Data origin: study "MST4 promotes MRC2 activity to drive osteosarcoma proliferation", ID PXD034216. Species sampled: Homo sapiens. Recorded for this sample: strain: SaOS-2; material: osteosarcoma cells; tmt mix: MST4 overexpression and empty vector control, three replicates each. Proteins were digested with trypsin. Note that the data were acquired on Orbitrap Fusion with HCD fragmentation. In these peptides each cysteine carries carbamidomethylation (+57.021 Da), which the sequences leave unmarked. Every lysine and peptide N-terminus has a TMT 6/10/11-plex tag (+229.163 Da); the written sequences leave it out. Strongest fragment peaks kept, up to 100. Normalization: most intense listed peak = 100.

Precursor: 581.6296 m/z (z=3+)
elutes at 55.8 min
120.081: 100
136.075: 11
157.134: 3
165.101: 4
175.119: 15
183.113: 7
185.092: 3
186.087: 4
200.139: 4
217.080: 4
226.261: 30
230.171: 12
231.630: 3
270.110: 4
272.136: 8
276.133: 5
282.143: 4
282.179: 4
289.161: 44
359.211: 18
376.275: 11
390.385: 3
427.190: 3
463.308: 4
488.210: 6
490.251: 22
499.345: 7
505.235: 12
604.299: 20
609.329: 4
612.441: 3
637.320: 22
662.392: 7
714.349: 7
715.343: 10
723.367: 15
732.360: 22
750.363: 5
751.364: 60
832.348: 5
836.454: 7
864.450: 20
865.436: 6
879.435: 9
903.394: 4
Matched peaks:
120.081: imm. F
175.119: y1
217.080: internal-TD
230.171: tag ion
272.136: y2-NH3
276.133: internal-FQ
289.161: y2
359.211: b1
488.210: y4-NH3
490.251: b2
505.235: y4
604.299: y5
609.329: a3
637.320: b3
714.349: y6-H2O
715.343: y6-NH3
723.367: a4
732.360: y6
751.364: b4
836.454: a5
864.450: b5
879.435: y7
Peptide: EMFNLFQVTDNR [near certain]
Error: +0.5 ppm
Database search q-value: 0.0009
Protein match: Death-inducer obliterator 1 (DIDO1, Q9BTC0)
Measured neutral mass: 1741.867 Da